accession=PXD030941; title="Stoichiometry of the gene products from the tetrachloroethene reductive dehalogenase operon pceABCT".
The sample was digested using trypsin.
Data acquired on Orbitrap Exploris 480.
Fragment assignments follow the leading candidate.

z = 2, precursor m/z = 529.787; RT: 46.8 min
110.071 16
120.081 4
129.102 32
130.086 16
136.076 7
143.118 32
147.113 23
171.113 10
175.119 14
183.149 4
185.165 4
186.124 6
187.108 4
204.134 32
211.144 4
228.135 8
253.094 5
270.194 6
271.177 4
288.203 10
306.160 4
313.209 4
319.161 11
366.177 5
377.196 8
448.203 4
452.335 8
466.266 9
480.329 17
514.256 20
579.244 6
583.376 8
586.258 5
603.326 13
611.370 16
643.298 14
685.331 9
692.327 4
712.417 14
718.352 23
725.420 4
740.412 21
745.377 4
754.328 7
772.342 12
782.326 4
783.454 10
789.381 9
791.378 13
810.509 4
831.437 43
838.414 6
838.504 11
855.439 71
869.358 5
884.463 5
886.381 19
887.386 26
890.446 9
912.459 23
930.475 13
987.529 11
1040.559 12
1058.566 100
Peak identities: y1 +K at 147.113; y4 +YGV at 466.266; y5 +H at 603.326; y6 +D at 718.352; y7 +L at 831.437; y9 +GV at 987.529; b3 +AGV at 228.135; b9 at 912.459; y1-H2O at 129.102; y1-NH3 at 130.086; a9 at 884.463; parent at 1058.566; int(LDH) at 366.177; immonium H at 110.071; immonium Y at 136.076
Possible sequences:
1) AGVLDHYGVK | 0.70
2) AGVLDHYVGK | 0.30
Observed mass: 1057.559 Da